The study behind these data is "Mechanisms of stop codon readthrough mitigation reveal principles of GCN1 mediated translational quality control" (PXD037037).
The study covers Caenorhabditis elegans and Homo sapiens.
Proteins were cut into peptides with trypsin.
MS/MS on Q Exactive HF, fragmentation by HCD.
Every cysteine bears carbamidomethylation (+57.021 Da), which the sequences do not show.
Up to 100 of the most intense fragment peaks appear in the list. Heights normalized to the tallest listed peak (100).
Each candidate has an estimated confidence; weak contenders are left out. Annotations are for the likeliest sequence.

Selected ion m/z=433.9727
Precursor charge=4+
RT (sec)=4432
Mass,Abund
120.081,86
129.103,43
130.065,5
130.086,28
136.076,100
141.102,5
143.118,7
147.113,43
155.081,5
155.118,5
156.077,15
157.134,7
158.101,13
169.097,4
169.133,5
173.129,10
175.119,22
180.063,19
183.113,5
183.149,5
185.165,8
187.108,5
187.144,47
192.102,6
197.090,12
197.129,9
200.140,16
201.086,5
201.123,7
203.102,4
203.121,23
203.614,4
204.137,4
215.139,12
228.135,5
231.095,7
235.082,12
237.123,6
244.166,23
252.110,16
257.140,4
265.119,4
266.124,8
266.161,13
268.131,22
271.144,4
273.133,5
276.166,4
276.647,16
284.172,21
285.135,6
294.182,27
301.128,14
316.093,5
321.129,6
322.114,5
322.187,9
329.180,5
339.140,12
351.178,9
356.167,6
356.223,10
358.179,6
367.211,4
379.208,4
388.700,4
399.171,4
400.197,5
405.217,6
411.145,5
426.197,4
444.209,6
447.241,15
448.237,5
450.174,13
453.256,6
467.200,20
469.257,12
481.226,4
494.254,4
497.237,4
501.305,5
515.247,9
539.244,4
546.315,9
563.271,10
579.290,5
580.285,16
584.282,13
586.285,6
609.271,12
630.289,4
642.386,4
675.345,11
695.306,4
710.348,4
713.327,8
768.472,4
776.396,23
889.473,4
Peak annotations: y1+ +K (147.113), y2+ +H (284.172), y3+ +Y (447.241), y5+ +EV (675.345), y6+ +T (776.396), y6++ (388.700), y7+ +L (889.473), b3+ +SNH (339.140), b4+ +Q (467.200), b5+ +L (580.285), y1-H2O+ (129.103), y1-NH3+ (130.086), y2-H2O+ (266.161), b3-H2O+ (321.129), b3-NH3+ (322.114), b4-NH3+ (450.174), internal-HQL (379.208), internal-VYH (400.197), internal-QLY (405.217), immonium Y (136.076)
Potential peptides:
* SNHQLYTLTEVYHK - almost certain
Mods: none
Elemental formula: C78H117N21O24
Calculated mass: 1731.8580 Da
Mass error: +2.1 ppm
Bonds covered: 9 of 13
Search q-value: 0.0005
Protein match: Proton-coupled zinc antiporter SLC30A9, mitochondrial (slc-30a9, Q3V5J4)
Location: 103-116
Taxon: Caenorhabditis elegans